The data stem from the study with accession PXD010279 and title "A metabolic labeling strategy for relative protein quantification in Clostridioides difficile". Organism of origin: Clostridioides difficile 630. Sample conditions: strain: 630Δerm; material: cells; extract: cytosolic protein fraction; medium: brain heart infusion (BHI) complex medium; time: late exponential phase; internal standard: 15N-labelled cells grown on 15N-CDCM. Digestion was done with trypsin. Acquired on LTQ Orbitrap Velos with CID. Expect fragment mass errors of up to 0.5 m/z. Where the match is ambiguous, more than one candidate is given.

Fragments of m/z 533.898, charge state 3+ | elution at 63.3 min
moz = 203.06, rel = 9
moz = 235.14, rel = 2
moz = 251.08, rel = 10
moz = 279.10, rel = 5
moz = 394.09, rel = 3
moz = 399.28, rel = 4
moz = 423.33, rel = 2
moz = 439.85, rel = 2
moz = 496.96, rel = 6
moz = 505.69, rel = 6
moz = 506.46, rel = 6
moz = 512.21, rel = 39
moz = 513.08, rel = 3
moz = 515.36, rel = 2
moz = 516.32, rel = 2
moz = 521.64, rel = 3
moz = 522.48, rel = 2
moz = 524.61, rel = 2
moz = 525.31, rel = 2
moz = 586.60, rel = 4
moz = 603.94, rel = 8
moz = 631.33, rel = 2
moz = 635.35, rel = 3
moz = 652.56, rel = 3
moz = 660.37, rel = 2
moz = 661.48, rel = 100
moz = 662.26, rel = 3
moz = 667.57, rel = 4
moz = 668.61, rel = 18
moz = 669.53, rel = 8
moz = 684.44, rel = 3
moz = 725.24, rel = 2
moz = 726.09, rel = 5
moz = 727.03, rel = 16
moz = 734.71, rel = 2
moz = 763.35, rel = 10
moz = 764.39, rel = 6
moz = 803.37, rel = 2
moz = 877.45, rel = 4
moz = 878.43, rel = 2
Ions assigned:
y6 684.44
y7^2+ +L 399.28
y10^2+ +MYD 603.94
y11^2+ +D 661.48
y12^2+ +M 727.03
b2 +FM 279.10
b3 +D 394.09
b6 +MYD 803.37
a2 251.08
Putative IDs:
- FMDMYDLDAHVDK | confident, 99%
Mods: none | Molecular formula: C70H102N16O23S2 | Bond coverage: 5 of 12 | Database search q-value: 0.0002 | Neutral mass: 1598.672 Da